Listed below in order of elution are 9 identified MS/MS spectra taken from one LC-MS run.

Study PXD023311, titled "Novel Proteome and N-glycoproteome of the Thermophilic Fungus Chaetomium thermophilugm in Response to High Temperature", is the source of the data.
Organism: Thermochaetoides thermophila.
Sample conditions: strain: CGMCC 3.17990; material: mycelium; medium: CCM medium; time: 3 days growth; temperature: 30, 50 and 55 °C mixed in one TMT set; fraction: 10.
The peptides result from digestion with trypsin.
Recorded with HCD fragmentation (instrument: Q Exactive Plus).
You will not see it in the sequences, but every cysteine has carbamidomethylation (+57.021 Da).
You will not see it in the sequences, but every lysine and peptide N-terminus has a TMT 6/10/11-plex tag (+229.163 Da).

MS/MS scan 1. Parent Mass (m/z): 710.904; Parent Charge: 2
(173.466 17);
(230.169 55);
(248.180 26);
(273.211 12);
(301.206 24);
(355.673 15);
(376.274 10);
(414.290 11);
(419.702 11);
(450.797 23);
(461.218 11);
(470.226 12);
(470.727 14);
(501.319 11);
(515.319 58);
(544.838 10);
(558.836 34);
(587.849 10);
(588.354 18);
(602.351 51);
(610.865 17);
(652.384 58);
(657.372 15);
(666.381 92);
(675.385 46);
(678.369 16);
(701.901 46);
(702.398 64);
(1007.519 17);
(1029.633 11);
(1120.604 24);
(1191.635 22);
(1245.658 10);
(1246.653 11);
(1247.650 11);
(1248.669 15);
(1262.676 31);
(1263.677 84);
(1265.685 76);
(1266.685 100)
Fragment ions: {"1007.519": "y7", "1120.604": "y8", "301.206": "b1", "414.290": "b2", "450.797": "b4++", "1029.633": "b5", "515.319": "b5++", "558.836": "b6++", "602.351": "b7++", "666.381": "b8++", "657.372": "b8-H2O++", "273.211": "a1", "701.901": "precursor-H2O++", "702.398": "precursor-NH3++", "230.169": "intact tag"}
Rank 1: ALKEESSQA
Chance of being right: 99%
From protein: Uncharacterized protein (CTHT_0066230, G0SGG3)
Location: 407-415
Order not fixed by the main ion series: K3-E4

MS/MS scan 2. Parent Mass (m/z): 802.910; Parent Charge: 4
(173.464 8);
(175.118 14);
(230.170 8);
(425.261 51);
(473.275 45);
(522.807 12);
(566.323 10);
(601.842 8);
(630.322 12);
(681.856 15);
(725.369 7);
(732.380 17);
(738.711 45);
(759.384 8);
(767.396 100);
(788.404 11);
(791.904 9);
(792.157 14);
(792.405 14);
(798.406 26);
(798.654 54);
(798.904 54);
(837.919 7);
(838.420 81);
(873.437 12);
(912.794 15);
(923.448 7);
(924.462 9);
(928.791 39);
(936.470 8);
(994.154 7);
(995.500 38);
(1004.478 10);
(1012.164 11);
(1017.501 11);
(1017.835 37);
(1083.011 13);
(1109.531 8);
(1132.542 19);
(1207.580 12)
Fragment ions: {"175.118": "y1", "425.261": "y3", "725.369": "y6", "924.462": "y8", "995.500": "y9", "1207.580": "y11", "767.396": "y14++", "873.437": "y16++", "1083.011": "y20++", "1132.542": "y21++", "912.794": "y23+++", "473.275": "b4++", "522.807": "b5++", "566.323": "b6++", "601.842": "b7++", "681.856": "b8++", "732.380": "b9++", "838.420": "b11++", "630.322": "b13+++", "738.711": "b16+++", "928.791": "b22+++", "1012.164": "b24+++", "936.470": "b13-NH3++", "798.406": "precursor-H2O++++", "798.654": "precursor-NH3++++", "230.170": "intact tag", "798.904": "precursor-NH3++++ isotope"}
Rank 1: QDKDVSACTPDGRLPDAAQGQDHLR
Chance of being right: 99%
From protein: Peroxidase (CTHT_0054130, G0SBM7)
Location: 195-219
Order not fixed by the main ion series: Q1-D2, K3-D4, P10-D11, G12-R13, P15-D16, A18-Q19, G20-D22, H23-L24

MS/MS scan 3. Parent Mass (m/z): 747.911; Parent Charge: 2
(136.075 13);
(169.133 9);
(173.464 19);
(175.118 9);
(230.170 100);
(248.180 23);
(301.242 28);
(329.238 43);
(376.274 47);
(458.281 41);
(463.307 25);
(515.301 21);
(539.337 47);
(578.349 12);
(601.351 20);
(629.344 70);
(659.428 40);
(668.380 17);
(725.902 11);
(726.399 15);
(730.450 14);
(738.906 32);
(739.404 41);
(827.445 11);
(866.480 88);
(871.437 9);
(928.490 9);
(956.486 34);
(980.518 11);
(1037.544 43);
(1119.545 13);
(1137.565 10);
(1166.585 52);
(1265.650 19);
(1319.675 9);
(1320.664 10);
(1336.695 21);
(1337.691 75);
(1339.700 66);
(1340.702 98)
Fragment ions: {"376.274": "y1", "539.337": "y2", "668.380": "y3", "866.480": "y5", "980.518": "y6", "1037.544": "y7", "1166.585": "y8", "329.238": "b1", "458.281": "b2", "515.301": "b3", "629.344": "b4", "726.399": "b5", "827.445": "b6", "956.486": "b7", "1119.545": "b8", "301.242": "a1", "601.351": "a4", "928.490": "a7", "738.906": "precursor-H2O++", "739.404": "precursor-NH3++", "136.075": "immonium Y", "230.170": "intact tag"}
Rank 1: VEGNPTEYK
Chance of being right: 99%
From protein: Peroxisomal hydratase-dehydrogenase-epimerase (CTHT_0039010, G0S3V4)
Location: 618-626
Order not fixed by the main ion series: none

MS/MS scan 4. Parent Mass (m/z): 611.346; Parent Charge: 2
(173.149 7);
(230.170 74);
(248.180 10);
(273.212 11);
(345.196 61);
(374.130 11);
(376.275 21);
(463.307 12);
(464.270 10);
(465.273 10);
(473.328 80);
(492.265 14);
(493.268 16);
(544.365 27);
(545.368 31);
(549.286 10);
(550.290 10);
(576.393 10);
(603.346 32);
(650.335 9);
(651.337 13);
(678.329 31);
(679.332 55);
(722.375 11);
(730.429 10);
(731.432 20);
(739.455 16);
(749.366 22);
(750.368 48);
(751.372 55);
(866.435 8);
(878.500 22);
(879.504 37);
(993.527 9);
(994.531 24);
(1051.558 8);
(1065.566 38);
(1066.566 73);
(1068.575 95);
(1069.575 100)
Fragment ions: {"376.275": "y1", "473.328": "y2", "544.365": "y3", "730.429": "y5", "345.196": "b1", "492.265": "b2", "549.286": "b3", "678.329": "b4", "749.366": "b5", "464.270": "a2", "650.335": "a4", "230.170": "intact tag"}
Rank 1: DFGEAPK
Chance of being right: 99%
From protein: 40S ribosomal protein S20-like protein (CTHT_0020000, G0S379)
Location: 9-15
Order not fixed by the main ion series: none

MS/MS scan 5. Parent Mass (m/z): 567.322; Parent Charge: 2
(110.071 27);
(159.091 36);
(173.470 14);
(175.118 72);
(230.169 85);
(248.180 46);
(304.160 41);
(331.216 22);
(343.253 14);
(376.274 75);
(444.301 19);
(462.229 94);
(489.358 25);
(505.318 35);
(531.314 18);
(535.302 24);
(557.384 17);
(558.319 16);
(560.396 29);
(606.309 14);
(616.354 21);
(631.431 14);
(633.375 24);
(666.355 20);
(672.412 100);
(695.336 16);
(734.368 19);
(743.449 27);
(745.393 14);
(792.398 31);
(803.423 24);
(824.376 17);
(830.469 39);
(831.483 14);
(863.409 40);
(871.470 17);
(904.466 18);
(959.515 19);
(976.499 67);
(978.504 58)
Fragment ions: {"175.118": "y1", "304.160": "y2", "462.229": "y4", "803.423": "y7", "331.216": "b1", "444.301": "b2", "557.384": "b3", "672.412": "b4", "743.449": "b5", "959.515": "b7", "558.319": "precursor-H2O++", "230.169": "intact tag"}
Rank 1: TILDASER
Chance of being right: 99%
From protein: Short-chain dehydrogenase/reductase 3 (CTHT_0053510, G0SDZ1)
Location: 176-183
Order not fixed by the main ion series: none

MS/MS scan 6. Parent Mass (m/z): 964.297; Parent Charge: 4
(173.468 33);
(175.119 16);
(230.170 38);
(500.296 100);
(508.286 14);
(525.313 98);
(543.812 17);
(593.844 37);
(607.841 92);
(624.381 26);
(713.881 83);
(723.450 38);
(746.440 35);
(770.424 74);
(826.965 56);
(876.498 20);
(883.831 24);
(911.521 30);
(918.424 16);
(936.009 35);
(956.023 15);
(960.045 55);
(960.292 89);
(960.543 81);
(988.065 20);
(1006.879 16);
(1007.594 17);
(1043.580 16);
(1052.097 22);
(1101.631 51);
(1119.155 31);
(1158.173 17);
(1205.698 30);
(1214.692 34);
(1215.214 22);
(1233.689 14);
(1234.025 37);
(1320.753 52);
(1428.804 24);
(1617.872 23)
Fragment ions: {"175.119": "y1", "525.313": "y5", "624.381": "y6", "723.450": "y7", "1007.594": "y10", "1205.698": "y12", "1617.872": "y16", "988.065": "y17++", "1052.097": "y18++", "1101.631": "y19++", "1158.173": "y20++", "1320.753": "y23++", "500.296": "b5++", "543.812": "b6++", "607.841": "b7++", "713.881": "b9++", "770.424": "b10++", "826.965": "b11++", "876.498": "b12++", "1119.155": "b14++", "746.440": "b14+++", "883.831": "b18+++", "1006.879": "b22+++", "508.286": "y5-NH3", "1043.580": "y18-NH3++", "960.045": "precursor-NH3++++", "230.170": "intact tag", "960.292": "precursor-NH3++++ isotope", "960.543": "precursor-NH3++++ 2nd isotope"}
Rank 1: EKAPDSQPDLIVQKPSNNPTGNIVVPPGVR
Chance of being right: 99%
From protein: Uncharacterized protein (CTHT_0050330, G0SD06)
Location: 53-82
Order not fixed by the main ion series: E1-D5, P8-D9, P15-N18, P19-T20, G21-N22, P26-V29

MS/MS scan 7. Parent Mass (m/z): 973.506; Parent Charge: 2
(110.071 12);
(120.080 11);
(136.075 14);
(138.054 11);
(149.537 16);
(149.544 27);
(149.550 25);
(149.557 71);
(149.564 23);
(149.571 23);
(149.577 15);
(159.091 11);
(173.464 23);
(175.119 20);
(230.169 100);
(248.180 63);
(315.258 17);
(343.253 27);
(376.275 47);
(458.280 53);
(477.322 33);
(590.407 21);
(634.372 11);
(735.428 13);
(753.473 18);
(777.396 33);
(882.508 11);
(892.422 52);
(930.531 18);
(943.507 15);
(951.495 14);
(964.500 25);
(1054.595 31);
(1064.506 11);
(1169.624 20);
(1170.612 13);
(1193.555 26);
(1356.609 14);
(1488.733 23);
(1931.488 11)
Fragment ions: {"376.275": "y1", "477.322": "y2", "590.407": "y3", "753.473": "y4", "882.508": "y5", "1054.595": "y7", "1169.624": "y8", "1488.733": "y11", "343.253": "b1", "458.280": "b2", "777.396": "b5", "892.422": "b6", "1064.506": "b8", "1193.555": "b9", "1356.609": "b10", "315.258": "a1", "964.500": "precursor-H2O++", "120.080": "immonium F", "136.075": "immonium Y", "230.169": "intact tag"}
Rank 1: IDGFDDTAEYLTK
Chance of being right: 99%
From protein: Vacuolar protein sorting-associated protein 54 (CTHT_0028560, G0S7R6)
Location: 1046-1058
Order not fixed by the main ion series: G3-D5, T7-A8

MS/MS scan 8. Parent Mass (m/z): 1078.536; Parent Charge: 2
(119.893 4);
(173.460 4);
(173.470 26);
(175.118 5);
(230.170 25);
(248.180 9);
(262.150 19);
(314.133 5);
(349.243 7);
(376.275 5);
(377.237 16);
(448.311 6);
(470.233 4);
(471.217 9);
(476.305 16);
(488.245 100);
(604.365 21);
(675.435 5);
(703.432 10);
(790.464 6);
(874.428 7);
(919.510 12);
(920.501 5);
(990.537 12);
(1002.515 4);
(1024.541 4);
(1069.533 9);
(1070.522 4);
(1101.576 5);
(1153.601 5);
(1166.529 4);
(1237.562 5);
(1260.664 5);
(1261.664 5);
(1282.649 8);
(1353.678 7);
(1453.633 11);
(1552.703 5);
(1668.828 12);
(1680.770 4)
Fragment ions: {"175.118": "y1", "262.150": "y2", "488.245": "y4", "874.428": "y8", "1166.529": "y10", "1237.562": "y11", "1453.633": "y13", "1552.703": "y14", "1680.770": "y15", "377.237": "b1", "476.305": "b2", "604.365": "b3", "703.432": "b4", "790.464": "b5", "919.510": "b6", "990.537": "b7", "1153.601": "b8", "1282.649": "b9", "1353.678": "b10", "1668.828": "b13", "470.233": "y4-H2O", "471.217": "y4-NH3", "349.243": "a1", "448.311": "a2", "675.435": "a4", "1069.533": "precursor-H2O++", "314.133": "int. PES", "230.170": "intact tag"}
Rank 1: FVQVSEAYEALSDPESR
Chance of being right: 99%
From protein: Uncharacterized protein (CTHT_0063730, G0SEH1)
Location: 65-81
Order not fixed by the main ion series: L11-D13, P14-E15

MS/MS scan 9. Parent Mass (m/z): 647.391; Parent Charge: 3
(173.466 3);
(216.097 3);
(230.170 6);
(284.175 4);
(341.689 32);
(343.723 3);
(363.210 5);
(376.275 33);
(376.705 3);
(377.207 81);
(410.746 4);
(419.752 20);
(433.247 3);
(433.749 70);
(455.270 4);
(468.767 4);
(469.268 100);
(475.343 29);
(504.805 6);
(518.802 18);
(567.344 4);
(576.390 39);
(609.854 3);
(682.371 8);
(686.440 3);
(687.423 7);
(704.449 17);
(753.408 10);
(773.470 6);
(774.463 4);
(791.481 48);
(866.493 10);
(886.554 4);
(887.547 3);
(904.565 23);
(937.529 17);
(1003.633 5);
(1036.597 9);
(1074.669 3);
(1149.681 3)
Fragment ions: {"376.275": "y1", "475.343": "y2", "576.390": "y3", "704.449": "y4", "791.481": "y5", "904.565": "y6", "1003.633": "y7", "1074.669": "y8", "567.344": "b3", "284.175": "b3++", "682.371": "b4", "341.689": "b4++", "753.408": "b5", "377.207": "b5++", "866.493": "b6", "433.749": "b6++", "937.529": "b7", "469.268": "b7++", "1036.597": "b8", "518.802": "b8++", "1149.681": "b9", "686.440": "y4-H2O", "343.723": "y4-H2O++", "773.470": "y5-H2O", "886.554": "y6-H2O", "609.854": "b10-H2O++", "216.097": "int. SQ", "230.170": "intact tag"}
Rank 1: SLHDALAVLSQTVK
Chance of being right: 99%
From protein: T-complex protein 1 subunit beta (CTHT_0000220, G0RXS5)
Location: 386-399
Order not fixed by the main ion series: S1-H3